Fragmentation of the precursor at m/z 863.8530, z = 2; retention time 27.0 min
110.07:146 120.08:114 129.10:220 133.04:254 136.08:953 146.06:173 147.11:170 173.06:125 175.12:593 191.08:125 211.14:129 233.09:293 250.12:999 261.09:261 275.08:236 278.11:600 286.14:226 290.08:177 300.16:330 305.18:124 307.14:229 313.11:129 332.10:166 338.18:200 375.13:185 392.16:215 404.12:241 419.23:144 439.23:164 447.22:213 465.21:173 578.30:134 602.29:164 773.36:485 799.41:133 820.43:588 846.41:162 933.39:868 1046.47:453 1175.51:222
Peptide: NYNC(+57.02)EIC(+57.02)GNYTYR
Match confidence: confident
Mods: carbamidomethylation on C4 and carbamidomethylation on C7 | Precursor mass error: +2.3 ppm | Intensity explained: 65% | Bond coverage: 10 of 12 | Organism: Homo sapiens | Measured neutral mass: 1725.691 Da
Peak identities: 175.12 y1 | 338.18 y2 | 439.23 y3 | 602.29 y4 | 773.36 y6 | 933.39 y7 | 1046.47 y8 | 1175.51 y9 | 278.11 b2 | 392.16 b3 | 261.09 b2-NH3 | 375.13 b3-NH3 | 250.12 a2 | 275.08 int(NC(+57.02)) | 290.08 int(C(+57.02)E) | 332.10 int(C(+57.02)GN) | 404.12 int(NC(+57.02)E) | 133.04 Imm-C(cam) | 136.08 Imm-Y

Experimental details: Sample species: Homo sapiens. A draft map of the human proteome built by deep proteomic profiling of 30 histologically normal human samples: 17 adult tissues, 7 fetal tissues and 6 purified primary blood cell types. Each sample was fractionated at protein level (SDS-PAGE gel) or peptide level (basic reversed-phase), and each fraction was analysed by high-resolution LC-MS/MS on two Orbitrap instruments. The sample: clinical group: histologically normal; time: adult; material: monocytes; extract: basic reversed-phase peptide fractionation; method: basic reversed-phase fractionation, LTQ Orbitrap Velos; fraction: 21. Fragmentation | HCD.